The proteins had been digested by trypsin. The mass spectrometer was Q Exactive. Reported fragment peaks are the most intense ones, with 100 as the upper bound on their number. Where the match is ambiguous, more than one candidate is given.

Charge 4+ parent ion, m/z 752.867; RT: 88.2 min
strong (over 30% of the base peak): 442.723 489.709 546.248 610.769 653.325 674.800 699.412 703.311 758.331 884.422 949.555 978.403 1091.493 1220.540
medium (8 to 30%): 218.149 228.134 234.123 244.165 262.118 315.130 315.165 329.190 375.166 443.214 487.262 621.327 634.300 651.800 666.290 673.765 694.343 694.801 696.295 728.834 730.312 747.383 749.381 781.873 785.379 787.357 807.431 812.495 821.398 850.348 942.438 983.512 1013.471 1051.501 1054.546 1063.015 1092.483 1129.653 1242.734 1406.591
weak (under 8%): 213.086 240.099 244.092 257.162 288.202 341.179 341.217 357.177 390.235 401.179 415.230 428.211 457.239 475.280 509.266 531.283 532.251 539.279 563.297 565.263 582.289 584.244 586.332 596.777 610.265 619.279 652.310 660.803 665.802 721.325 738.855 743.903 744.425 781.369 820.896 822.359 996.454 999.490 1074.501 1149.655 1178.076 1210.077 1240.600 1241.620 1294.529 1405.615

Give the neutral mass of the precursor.
Mass (neutral) 3007.439 Da, computed as (m/z − 1.00728) × 4.

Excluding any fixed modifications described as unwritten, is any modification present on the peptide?
No modifications to list.

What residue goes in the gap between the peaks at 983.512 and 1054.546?
With a residue mass of 71.037, alanine (A) matches the gap of 71.034.

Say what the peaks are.
b6 = 758.33, y8^2+ = 442.72, y6 = 634.30, y7 = 747.38, b19^2+ = 1013.47, b17^2+ = 942.44, b14^2+ = 785.38, y9 = 983.51, b13^2+ = 728.83, b11^2+ = 651.80, b20^2+ = 1063.02, int(AQD) = 315.13, y2 = 218.15, y10 = 1054.55, y11^2+ = 563.30, b15^2+ = 820.90, b3 = 401.18, y4 = 390.24, y12 = 1240.60, b18^3+ = 652.31, int(PGLAQD) = 582.29, int(DAAV) = 357.18, int(LAQD) = 428.21

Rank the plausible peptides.
REDLEDTRGTEPGLAQDAAVHIDETAAK [99%]

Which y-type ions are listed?
y2, y4, y6, y7, y8, y9, y10, y11 and y12.

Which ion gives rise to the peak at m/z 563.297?
What appears at m/z 563.297 is y11^2+, namely the last 11 residues (AAVHIDETAAK), charge 2+.

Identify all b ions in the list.
b3, b6, b11, b13, b14, b15, b17, b18, b19 and b20.

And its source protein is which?
Serine/arginine (SR)-type shuttling mRNA binding protein GBP2 (GBP2, P25555), residues 309 to 336.